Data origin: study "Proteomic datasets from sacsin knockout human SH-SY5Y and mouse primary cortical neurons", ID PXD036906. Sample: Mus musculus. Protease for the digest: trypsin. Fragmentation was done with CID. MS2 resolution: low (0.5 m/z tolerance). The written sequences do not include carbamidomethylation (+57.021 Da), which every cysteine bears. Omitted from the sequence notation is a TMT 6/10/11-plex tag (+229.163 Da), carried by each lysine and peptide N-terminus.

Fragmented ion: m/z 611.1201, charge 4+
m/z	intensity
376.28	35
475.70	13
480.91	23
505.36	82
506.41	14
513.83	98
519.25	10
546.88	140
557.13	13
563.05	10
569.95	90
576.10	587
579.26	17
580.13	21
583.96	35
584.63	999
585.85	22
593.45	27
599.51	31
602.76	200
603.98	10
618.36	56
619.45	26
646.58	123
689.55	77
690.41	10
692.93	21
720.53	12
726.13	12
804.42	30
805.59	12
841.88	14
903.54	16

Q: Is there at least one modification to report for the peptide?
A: No modification to report.

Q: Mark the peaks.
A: [(376.28, "y1 +K"), (505.36, "y2 +E"), (804.42, "y5 +SVL"), (513.83, "b10^3+"), (546.88, "b11^3+ +V"), (646.58, "b14^3+ +SVL"), (576.10, "y11^3+ or b12^3+"), (602.76, "y12-H2O^3+ or b13-H2O^3+"), (506.41, "y2 13C"), (805.59, "y5 13C")]

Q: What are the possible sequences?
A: TGETVKVEHVVSVLEK, confident

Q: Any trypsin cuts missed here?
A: Missed cleavage count: 1; located after K6.

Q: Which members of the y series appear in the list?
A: y1, y2 and y5.

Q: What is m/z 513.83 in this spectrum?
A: m/z 513.83 is identified as b10^3+, representing the first 10 residues (TGETVKVEHV), charge 3+.